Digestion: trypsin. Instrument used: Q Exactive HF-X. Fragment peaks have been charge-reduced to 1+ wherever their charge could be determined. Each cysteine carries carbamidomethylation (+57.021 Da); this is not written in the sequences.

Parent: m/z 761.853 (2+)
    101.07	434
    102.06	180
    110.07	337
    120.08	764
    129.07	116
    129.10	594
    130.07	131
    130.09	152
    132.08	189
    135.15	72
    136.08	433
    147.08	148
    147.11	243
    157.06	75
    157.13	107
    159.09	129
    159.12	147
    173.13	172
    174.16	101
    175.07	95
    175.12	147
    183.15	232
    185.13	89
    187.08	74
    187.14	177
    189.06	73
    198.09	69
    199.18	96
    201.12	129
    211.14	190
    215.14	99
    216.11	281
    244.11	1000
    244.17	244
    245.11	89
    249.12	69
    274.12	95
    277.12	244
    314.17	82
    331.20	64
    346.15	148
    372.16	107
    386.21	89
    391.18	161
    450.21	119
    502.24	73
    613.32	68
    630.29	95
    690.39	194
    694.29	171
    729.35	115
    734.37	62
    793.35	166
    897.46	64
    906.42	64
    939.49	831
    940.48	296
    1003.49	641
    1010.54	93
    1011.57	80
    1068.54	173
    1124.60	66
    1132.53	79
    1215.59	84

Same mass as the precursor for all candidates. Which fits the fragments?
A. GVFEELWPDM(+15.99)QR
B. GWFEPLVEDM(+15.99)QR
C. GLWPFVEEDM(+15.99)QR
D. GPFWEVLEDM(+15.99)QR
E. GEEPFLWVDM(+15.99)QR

GWFEPLVEDM(+15.99)QR (B).

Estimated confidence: 99%
Annotated peaks: 244.11 is b2 | 939.49 is y8-CH4SO | 120.08 is Imm-F | 1003.49 is y8 | 101.07 is Imm-Q | 216.11 is a2 | 102.06 is Imm-E | 1068.54 is y9-CH4SO | 694.29 is y5 | 793.35 is y6 | 391.18 is b3 | 175.12 is y1 | 159.09 is Imm-W | 450.21 is y3 | 729.35 is y6-CH4SO | 386.21 is y3-CH4SO | 1215.59 is y10-CH4SO | 1132.53 is y9 | 502.24 is y8^2